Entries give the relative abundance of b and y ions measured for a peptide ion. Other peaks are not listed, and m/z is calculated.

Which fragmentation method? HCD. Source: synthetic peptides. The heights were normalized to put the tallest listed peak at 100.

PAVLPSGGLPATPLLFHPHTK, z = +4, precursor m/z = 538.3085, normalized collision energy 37
147.113 8 y(1)+
169.097 100 b(2)+
248.160 16 y(2)+
268.166 55 b(3)+
310.169 3 y(5)++
381.250 36 b(4)+
383.703 1 y(6)++
385.219 17 y(3)+
440.245 4 y(7)++
453.591 17 y(12)+++
478.302 3 b(5)+
482.272 80 y(4)+
496.787 5 y(8)++
545.314 40 y(9)++
595.838 20 y(10)++
619.331 15 y(5)+
622.356 8 b(7)+
631.356 4 y(11)++
661.379 10 y(19)+++
679.377 63 b(8)+
679.883 12 y(12)++
766.399 23 y(6)+
792.461 5 b(9)+
793.446 2 y(15)++
879.484 24 y(7)+
992.568 10 y(8)+
1089.620 40 y(9)+
1190.668 4 y(10)+
1261.705 2 y(11)+

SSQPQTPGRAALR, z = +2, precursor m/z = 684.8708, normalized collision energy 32
175.119 88 y(1)+
303.130 10 b(3)+
370.730 7 y(7)++
430.277 7 y(4)+
533.809 100 y(10)++
597.839 12 y(11)++
740.453 20 y(7)+
1066.612 28 y(10)+
1081.538 8 b(11)+
1194.623 66 b(12)+

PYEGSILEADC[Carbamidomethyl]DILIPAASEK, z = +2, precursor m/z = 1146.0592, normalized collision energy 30
147.113 3 y(1)+
261.123 11 b(2)+
363.187 7 y(3)+
390.166 8 b(3)+
434.225 6 y(4)+
447.187 6 b(4)+
534.219 8 b(5)+
602.314 100 y(6)+
647.304 5 b(6)+
715.398 7 y(7)+
760.388 5 b(7)+
828.483 6 y(8)+
889.430 4 b(8)+
1216.624 3 y(11)+
1331.651 4 y(12)+
1350.552 4 b(12)+
1402.688 5 y(13)+
1463.636 5 b(13)+
1531.731 7 y(14)+
1576.720 4 b(14)+
1644.815 3 y(15)+

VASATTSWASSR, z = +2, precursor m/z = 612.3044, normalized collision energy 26
171.113 55 b(2)+
175.119 5 y(1)+
258.145 27 b(3)+
262.151 6 y(2)+
329.182 9 b(4)+
349.183 19 y(3)+
420.220 25 y(4)+
448.217 8 y(8)++
483.736 1 y(9)++
527.252 10 y(10)++
531.277 1 b(6)+
562.770 8 y(11)++
606.299 39 y(5)+
693.331 58 y(6)+
794.379 82 y(7)+
895.427 100 y(8)+
966.464 31 y(9)+
1053.496 92 y(10)+
1124.533 15 y(11)+

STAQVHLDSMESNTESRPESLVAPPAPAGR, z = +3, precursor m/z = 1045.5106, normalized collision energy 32
175.119 17 y(1)+
189.087 12 b(2)+
260.124 8 b(3)+
333.190 5 y(7)++
388.183 33 b(4)+
400.230 10 y(4)+
470.230 6 b(9)++
487.251 17 b(5)+
624.310 41 b(6)+
665.373 29 y(7)+
709.399 6 y(14)++
736.410 14 y(8)+
737.394 26 b(7)+
752.915 25 y(15)++
835.478 4 y(9)+
852.421 13 b(8)+
937.421 5 b(17)++
939.453 10 b(9)+
968.498 29 y(19)++
1033.019 19 y(20)++
1035.595 9 y(11)+
1098.539 14 y(21)++
1142.055 54 y(22)++
1150.527 8 b(21)++
1199.569 92 y(23)++
1200.061 100 b(22)++
1235.579 11 b(23)++
1256.111 86 y(24)++
1261.690 10 y(13)+
1324.640 96 y(25)++

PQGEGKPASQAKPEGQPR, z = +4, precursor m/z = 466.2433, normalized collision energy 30
175.119 4 y(1)+
226.119 34 b(2)+
272.172 6 y(2)+
283.140 7 b(3)+
299.153 4 b(6)++
342.177 44 y(6)++
347.680 5 b(7)++
383.198 3 b(8)++
393.875 1 b(12)+++
406.225 5 y(7)++
412.183 16 b(4)+
422.558 68 y(12)+++
441.743 3 y(8)++
457.252 20 y(4)+
469.204 5 b(5)+
484.264 6 y(14)+++
490.743 2 b(10)++
526.262 5 b(11)++
527.278 3 y(15)+++
546.285 57 y(16)+++
549.289 32 y(10)++
584.807 28 y(11)++
586.294 13 y(5)+
588.971 21 y(17)+++
590.309 6 b(12)++
597.299 19 b(6)+
633.333 100 y(12)++
683.347 97 y(6)+
725.892 4 y(14)++
811.442 5 y(7)+
882.479 6 y(8)+

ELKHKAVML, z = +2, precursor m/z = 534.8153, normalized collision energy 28
132.102 52 y(1)+
263.142 76 y(2)+
413.752 29 y(7)++
469.268 100 b(8)++
470.294 33 y(8)++
698.402 74 y(6)+
806.488 35 b(7)+
826.497 25 y(7)+